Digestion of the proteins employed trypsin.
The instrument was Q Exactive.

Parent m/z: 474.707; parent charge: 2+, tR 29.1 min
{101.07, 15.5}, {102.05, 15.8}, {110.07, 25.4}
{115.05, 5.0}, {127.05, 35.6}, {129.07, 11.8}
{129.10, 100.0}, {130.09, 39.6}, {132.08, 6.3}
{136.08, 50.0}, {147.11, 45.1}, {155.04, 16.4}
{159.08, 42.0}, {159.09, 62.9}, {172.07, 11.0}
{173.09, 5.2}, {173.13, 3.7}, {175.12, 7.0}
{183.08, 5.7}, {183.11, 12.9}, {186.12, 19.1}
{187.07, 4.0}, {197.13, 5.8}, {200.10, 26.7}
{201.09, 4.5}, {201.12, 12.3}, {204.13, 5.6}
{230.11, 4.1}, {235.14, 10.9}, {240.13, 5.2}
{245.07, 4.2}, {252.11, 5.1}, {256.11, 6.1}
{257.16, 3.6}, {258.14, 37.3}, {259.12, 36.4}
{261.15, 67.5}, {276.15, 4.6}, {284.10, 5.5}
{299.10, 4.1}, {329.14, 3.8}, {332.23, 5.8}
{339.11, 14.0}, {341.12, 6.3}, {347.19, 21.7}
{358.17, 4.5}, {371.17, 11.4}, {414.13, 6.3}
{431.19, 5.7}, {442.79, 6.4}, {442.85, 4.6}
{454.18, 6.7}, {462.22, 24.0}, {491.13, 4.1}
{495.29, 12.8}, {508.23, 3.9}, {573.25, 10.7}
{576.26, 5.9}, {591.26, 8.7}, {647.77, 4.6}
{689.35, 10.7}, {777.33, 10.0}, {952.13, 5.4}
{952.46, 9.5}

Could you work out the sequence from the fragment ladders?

From precursor m/z 474.707 and charge 2+, the neutral mass comes to 947.399 Da.

y ladder as read from the C-terminus, with water plus a proton (19.018) as the base:
y1 147.11: +128.09 = K
y2 276.15: +129.04 = E
y3 347.19: +71.04 = A
y4 462.22: +115.03 = D
y5 591.26: +129.04 = E
y6 777.33: +186.07 = W
Remainder from the last y ion to MH+: 171.08 = a gap that could be G + N

The steps fix <171.08>WEDAEK, where a mass stands for residues that they leave open.

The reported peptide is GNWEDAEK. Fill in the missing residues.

Gap 171.08 -> GN (171.064)
Total: 947.398 Da calculated, 947.399 Da from the precursor.

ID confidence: very high
Marked peaks: 102.05 = imm(E) | 129.10 = y1-H2O+ | 130.09 = y1-NH3+ | 147.11 = y1+ | 155.04 = b2-NH3+ | 159.09 = imm(W) | 172.07 = b2+ | 258.14 = y2-H2O+ | 276.15 = y2+ | 341.12 = b3-NH3+ | 347.19 = y3+ | 462.22 = y4+ | 573.25 = y5-H2O+ | 591.26 = y5+ | 777.33 = y6+